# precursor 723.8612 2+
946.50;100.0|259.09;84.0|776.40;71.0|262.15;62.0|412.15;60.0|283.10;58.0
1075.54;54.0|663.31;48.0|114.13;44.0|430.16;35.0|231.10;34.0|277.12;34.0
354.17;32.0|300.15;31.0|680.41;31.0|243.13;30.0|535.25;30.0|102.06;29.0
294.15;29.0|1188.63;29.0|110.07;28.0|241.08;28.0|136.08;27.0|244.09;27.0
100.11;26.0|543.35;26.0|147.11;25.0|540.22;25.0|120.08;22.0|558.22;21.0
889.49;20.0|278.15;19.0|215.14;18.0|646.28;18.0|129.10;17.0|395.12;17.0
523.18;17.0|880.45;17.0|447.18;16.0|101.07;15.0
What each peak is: 147.11 is y1, 278.15 is y2, 535.25 is y4, 663.31 is y5, 776.40 is y6, 889.49 is y7, 946.50 is y8, 1075.54 is y9, 1188.63 is y10, 259.09 is b2, 129.10 is y1-H2O, 646.28 is y5-NH3, 241.08 is b2-H2O, 354.17 is b3-H2O, 102.06 is a1, 231.10 is a2, 215.14 is internal EL-CO, 243.13 is internal EL, 300.15 is internal LEG, 101.07 is Q immonium
Candidate peptides: {"EELEGLIQEQMK": "very strong, 99%"}
Modified residues: none
Formula: C61H103N15O23S
Calculated monoisotopic mass: 1445.7072 Da
Matched intensity: 54%
Cleavages seen: 9 of 11
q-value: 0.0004
From protein: Beta-adducin (Add2, Q9QYB8)
Observed mass: 1445.708 Da

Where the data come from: The biological material was derived from Mus musculus. Proteins were subjected to digestion with trypsin. Instrument used: Q Exactive.